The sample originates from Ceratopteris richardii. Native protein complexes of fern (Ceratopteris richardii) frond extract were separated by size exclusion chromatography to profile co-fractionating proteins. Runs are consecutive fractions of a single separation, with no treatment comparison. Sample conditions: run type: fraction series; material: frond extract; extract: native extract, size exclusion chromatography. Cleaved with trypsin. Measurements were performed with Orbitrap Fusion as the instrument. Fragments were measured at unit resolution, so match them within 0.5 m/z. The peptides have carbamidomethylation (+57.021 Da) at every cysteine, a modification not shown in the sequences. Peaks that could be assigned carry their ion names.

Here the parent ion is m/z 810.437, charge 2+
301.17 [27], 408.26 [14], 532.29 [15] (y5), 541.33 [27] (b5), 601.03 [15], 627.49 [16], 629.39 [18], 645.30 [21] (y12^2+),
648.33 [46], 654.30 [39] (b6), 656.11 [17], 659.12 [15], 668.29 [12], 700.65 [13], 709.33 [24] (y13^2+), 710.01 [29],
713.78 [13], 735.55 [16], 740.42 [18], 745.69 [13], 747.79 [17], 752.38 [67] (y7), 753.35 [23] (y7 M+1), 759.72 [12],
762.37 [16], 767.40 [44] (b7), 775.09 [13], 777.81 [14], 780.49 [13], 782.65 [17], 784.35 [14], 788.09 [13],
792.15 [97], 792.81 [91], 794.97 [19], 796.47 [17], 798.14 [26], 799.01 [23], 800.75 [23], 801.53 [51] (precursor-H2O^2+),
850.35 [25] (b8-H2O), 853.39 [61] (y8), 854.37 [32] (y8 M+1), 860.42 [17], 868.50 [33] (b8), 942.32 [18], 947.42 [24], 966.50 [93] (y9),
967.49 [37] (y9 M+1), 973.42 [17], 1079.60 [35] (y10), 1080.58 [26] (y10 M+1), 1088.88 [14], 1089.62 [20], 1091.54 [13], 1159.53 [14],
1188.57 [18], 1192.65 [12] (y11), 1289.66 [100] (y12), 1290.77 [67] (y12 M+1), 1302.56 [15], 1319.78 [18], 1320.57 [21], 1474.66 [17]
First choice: SDQPIILTGYSALNK, 99%
Mods: none | Share of listed intensity explained: 47% | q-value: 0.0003 | Source protein: Acetyl-CoA carboxylase (KP509_39G027900, A0A8T2Q013) | Residues: 1734-1748 | Organism: Ceratopteris richardii | Order not shown by the fragments: S1-D2, G9-Y10, S11-K15